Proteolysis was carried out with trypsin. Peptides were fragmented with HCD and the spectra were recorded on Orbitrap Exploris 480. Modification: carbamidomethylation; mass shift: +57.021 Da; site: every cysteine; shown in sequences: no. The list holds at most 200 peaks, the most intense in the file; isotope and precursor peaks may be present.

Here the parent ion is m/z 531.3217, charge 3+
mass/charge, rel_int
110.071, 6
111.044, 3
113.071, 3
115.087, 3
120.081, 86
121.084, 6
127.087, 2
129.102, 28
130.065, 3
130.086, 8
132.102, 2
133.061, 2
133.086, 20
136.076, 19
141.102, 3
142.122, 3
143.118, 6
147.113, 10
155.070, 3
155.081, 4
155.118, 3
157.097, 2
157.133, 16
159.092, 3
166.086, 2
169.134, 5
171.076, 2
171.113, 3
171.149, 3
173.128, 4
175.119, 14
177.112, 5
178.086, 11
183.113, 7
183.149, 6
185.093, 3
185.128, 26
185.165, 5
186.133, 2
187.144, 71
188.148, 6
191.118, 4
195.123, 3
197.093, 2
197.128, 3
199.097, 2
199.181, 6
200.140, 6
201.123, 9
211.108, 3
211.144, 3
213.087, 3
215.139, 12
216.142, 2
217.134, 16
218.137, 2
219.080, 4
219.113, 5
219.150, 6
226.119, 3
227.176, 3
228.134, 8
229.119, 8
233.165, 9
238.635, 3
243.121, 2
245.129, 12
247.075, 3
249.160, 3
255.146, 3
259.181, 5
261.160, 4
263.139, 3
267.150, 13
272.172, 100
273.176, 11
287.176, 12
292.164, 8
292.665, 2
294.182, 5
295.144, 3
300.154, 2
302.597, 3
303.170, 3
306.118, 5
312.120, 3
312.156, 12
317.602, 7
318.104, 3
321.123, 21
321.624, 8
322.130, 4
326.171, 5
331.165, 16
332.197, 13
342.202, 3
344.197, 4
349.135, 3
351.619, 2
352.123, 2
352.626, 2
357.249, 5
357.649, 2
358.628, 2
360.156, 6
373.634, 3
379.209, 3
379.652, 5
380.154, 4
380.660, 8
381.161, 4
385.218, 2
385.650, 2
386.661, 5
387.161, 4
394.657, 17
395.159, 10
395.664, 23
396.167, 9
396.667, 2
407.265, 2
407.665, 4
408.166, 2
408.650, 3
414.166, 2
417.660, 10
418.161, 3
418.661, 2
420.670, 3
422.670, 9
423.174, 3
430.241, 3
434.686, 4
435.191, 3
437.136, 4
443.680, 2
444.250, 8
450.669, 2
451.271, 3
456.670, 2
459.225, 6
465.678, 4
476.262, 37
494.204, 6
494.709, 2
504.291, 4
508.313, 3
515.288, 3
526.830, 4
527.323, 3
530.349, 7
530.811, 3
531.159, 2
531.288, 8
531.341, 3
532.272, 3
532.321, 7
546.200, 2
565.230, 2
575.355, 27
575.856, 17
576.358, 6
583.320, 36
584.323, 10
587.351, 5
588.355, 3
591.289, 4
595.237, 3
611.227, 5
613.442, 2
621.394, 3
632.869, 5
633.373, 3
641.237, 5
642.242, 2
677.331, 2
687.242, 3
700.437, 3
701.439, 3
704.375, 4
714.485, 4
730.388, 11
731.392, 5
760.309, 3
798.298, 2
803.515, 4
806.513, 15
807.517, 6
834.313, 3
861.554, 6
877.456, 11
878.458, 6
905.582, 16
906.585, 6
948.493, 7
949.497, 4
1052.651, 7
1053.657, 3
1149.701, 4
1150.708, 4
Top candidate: TIIDPFVGKLTLFK
Probability correct: 99%
Close rivals: n/a
Modified residues: none; Calculated monoisotopic mass: 1590.9385 Da; Precursor mass error: +3.0 ppm; Share of listed intensity explained: 27%; Backbone bonds with an ion: 11 of 13; Order taken from the database: T1-I2, G8-K9
Identified fragments: y1 at 147.113 | y2 at 294.182 | y3 at 407.265 | y4 at 508.313 | y5 at 621.394 | y7 at 806.513 | y8 at 905.582 | y9 at 1052.651 | y9++ at 526.830 | y10 at 1149.701 | y10++ at 575.355 | y11++ at 632.869 | b2 at 215.139 | y1-H2O at 129.102 | y1-NH3 at 130.086 | b2-H2O at 197.128 | a2 at 187.144 | IDP internal at 326.171 | IID internal at 342.202 | PFV internal at 344.197 | DPF internal at 360.156 | DPFV internal at 459.225 | immonium F at 120.081 | immonium F iso1 at 121.084 | a2 iso1 at 188.148 | b2 iso1 at 216.142 | y10++ iso1 at 575.856 | y10++ iso2 at 576.358 | y11++ iso1 at 633.373 | y7 iso1 at 807.517 | y8 iso1 at 906.585 | y9 iso1 at 1053.657 | y10 iso1 at 1150.708